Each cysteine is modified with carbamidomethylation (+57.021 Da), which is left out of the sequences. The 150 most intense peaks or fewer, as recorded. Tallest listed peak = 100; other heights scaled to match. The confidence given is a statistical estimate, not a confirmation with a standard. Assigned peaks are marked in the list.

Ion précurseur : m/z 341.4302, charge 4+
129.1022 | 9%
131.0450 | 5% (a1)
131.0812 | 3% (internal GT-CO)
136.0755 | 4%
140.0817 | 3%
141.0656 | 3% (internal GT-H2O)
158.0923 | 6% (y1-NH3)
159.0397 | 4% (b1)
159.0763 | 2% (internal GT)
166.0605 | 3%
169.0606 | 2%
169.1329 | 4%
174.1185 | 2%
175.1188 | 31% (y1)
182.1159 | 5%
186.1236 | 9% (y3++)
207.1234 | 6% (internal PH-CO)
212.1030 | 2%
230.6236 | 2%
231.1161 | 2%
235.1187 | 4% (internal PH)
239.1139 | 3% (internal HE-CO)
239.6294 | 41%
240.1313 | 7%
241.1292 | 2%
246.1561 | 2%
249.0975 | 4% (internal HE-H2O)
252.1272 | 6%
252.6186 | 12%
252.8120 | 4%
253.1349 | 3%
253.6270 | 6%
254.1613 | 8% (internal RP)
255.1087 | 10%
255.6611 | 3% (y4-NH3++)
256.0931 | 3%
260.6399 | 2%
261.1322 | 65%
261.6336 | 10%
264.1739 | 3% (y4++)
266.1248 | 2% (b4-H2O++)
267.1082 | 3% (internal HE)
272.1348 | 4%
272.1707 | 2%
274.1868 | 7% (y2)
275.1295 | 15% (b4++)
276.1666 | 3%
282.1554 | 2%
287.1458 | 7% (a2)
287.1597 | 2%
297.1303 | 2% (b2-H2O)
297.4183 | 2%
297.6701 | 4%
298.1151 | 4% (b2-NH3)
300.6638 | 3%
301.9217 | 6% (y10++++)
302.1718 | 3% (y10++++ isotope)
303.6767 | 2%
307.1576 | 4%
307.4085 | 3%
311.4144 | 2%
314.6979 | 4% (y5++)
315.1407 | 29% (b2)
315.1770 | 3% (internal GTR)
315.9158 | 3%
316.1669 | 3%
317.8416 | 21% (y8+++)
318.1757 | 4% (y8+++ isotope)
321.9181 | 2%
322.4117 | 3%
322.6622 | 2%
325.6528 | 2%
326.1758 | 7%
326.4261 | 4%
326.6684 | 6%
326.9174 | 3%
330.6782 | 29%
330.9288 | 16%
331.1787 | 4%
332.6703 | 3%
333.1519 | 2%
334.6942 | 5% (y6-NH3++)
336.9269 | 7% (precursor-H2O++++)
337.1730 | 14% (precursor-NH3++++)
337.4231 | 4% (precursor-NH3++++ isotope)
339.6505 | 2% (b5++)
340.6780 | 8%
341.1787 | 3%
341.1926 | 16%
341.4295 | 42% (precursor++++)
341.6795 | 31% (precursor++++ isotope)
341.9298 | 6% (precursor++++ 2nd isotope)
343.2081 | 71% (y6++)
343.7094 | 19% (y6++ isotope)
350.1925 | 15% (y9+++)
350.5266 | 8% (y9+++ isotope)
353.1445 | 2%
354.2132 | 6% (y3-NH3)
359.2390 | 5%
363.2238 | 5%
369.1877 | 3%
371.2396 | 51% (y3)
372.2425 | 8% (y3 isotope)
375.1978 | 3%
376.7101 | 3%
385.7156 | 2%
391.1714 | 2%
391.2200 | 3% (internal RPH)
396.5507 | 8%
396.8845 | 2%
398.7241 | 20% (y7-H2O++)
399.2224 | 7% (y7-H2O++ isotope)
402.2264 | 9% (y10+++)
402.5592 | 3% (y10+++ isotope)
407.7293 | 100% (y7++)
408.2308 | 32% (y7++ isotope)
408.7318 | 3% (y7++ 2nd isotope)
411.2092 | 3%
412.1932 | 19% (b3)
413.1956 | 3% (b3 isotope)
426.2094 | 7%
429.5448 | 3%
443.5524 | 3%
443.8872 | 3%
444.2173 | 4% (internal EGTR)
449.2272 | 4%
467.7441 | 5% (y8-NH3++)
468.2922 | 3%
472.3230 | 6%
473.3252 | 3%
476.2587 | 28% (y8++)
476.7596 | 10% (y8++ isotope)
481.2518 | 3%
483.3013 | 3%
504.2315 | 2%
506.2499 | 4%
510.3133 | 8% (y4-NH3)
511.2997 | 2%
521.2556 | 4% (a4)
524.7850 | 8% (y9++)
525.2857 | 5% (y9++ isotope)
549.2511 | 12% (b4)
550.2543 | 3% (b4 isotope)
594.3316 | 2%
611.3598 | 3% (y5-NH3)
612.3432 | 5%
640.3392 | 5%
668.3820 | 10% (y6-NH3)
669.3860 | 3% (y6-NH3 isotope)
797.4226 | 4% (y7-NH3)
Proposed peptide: (carb)-DRPHEGTRPVR, probability 0.99
Modifications: carbamylation on the N-terminus
Elemental formula: C55H91N23O18
Calculated monoisotopic mass: 1361.6912 Da
Error: +0.3 ppm
Share of listed intensity explained: 63%
Bond coverage: 10 of 10
From protein: Coronin-1A (CORO1A, P31146)
Position in protein: 215-225

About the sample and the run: The sample derives from Homo sapiens. Experimental condition: clinical group: histologically normal; time: adult; material: natural killer cells; extract: basic reversed-phase peptide fractionation; method: basic reversed-phase fractionation, LTQ Orbitrap Elite; fraction: 04. Digest: trypsin. The fragments were produced by HCD.